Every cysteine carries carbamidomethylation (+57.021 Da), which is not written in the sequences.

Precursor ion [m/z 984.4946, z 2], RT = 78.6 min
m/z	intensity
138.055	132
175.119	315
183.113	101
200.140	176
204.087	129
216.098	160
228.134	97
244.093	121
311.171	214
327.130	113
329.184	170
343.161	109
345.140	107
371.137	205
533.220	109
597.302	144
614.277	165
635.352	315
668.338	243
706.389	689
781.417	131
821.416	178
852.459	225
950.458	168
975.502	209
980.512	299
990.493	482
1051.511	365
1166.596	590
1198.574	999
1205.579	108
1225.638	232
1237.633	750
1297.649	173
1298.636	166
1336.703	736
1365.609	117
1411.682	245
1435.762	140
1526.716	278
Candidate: LTNIDNVFTEDAPYSLR, probability 90%
PTMs: none
Calculated mass: 1966.9636 Da
Precursor mass error: +5.6 ppm
Share of listed intensity explained: 45%
Backbone bonds with an ion: 11 of 16
Taxon: Dreissena polymorpha
Order taken from the database: L1-N3, P13-L16
What each peak is: y10 (1198.574) | y6 (706.389) | y9 (1051.511) | y1 (175.119) | y5 (635.352) | y13 (1526.716) | y12 (1411.682) | b3-18 (311.171) | y7 (821.416) | internal NI-28 (200.140) | y11 (1297.649) | b3 (329.184) | y8 (950.458) | internal TN (216.098) | internal NID (343.161) | internal NI (228.134)

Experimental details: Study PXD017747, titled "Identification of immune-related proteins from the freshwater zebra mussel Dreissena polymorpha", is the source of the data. Sample source (organism): Dreissena polymorpha. Proteolysis was carried out with trypsin. The data come from Q Exactive HF.